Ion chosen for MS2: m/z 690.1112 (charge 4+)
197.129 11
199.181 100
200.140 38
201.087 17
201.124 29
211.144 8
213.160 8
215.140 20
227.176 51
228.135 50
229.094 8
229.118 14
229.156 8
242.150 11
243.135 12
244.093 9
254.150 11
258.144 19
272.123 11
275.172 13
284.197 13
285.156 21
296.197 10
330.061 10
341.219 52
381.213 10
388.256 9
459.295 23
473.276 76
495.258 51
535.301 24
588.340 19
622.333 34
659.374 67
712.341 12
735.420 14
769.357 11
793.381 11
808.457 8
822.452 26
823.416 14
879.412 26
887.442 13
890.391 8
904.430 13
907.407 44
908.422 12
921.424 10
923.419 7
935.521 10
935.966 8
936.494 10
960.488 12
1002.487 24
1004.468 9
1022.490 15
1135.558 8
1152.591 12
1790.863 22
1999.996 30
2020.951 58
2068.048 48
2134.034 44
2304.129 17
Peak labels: y2+ +QK = 275.172, y3+ +L = 388.256, y4+ +A = 459.295, y5+ +E = 588.340, y6+ +A = 659.374, y16+ = 1790.863, y18+ +TE = 2020.951, y19+ +I = 2134.034, y21+ +GL = 2304.129, b2+ +LL = 227.176, b3+ +N = 341.219, b18+ = 1999.996, y2-NH3+ = 258.144, a2+ = 199.181, AEA internal = 272.123, LGL internal = 284.197, NLG internal = 285.156
Peptide call: LLNLGLITESQAHTLEDEVAEALQK with a sodium ion in place of a proton (+21.982 Da); the site is not settled
Estimated probability: 0.90
Source protein: Secretogranin-3 (Scg3, P47867) | Location: 178-202 | Species: Mus musculus

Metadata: The specimen is from Mus musculus. Recorded for this sample: strain: NOD; material: pancreatic islets. Proteins were cut into peptides with trypsin. Instrument of acquisition: timsTOF. Peaks come from MaxQuant's processed lists, in which most multiply charged fragments are given as 1+.